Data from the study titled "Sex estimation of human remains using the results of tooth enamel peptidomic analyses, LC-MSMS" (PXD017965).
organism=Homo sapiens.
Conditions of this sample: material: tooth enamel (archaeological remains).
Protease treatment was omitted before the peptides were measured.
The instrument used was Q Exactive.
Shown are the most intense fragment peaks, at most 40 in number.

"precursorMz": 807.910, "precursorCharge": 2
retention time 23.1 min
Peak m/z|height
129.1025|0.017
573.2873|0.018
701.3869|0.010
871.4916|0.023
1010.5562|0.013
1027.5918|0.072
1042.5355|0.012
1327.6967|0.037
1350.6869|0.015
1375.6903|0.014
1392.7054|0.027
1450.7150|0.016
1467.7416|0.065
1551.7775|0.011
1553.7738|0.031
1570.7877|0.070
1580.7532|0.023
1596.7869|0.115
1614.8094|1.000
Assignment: TGEQGDRGIKGHRGF
Reliability: 0.90
PTMs: none
Explained intensity: 77%
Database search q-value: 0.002
Protein: Collagen alpha-1(I) chain (COL1A1, P02452)
Residues: 1099-1113
Protein's organism: Homo sapiens
Interpreted peaks: [(573.2873, "y5+"), (701.3869, "y6+"), (871.4916, "y8+"), (1010.5562, "y9-NH3+"), (1027.5918, "y9+"), (1042.5355, "b10+"), (1327.6967, "y12+"), (1375.6903, "b13-NH3+"), (1392.7054, "b13+"), (1614.8094, "prec+")]